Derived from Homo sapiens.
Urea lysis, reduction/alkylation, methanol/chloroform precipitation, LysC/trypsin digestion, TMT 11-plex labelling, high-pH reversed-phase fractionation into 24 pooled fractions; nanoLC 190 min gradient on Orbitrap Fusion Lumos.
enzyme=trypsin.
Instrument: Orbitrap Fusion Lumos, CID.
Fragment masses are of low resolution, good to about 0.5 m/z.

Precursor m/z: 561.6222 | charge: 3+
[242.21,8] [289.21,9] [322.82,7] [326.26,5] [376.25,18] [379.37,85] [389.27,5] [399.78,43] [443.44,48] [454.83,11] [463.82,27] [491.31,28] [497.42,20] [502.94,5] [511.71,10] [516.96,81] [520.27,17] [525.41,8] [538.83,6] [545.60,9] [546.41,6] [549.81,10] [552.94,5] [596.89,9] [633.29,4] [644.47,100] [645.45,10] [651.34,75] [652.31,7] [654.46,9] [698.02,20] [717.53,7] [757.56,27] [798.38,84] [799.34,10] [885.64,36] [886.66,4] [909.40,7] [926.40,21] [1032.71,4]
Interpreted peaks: 289.21 (y3 +GGR), 376.25 (y4 +S), 491.31 (y5 +D), 651.34 (y6 +C(+57.02)), 326.26 (y6²⁺), 798.38 (y7 +F), 399.78 (y7²⁺), 926.40 (y8 +Q), 463.82 (y8²⁺), 520.27 (y9²⁺ +L), 497.42 (b3 +(+229.16)-APV), 644.47 (b4 +F), 322.82 (b4²⁺), 757.56 (b5 +L), 379.37 (b5²⁺), 885.64 (b6 +Q), 443.44 (b6²⁺), 1032.71 (b7 +F), 516.96 (b7²⁺), 596.89 (b8²⁺ +C(+57.02)), 654.46 (b9²⁺ +D), 698.02 (b10²⁺ +S), 633.29 (y6-H2O), 909.40 (y8-NH3), 454.83 (y8-H2O²⁺), 717.53 (b11-H2O²⁺), 645.45 (b4 iso1), 652.31 (y6 iso1), 799.34 (y7 iso1), 886.66 (b6 iso1)
Peptide call: (+229.16)-APVFLQFC(+57.02)DSGGR
Confidence: high, 99%
Could also be: none found
PTMs: a TMT 6/10/11-plex tag on the N-terminus and carbamidomethylation on C8; Precursor mass error: -0.1 ppm; Share of listed intensity explained: 92%; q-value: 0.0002; From protein: Membralin (TMEM259, Q4ZIN3); Position in protein: 122-134; Organism: Homo sapiens; Precursor neutral mass: 1681.845 Da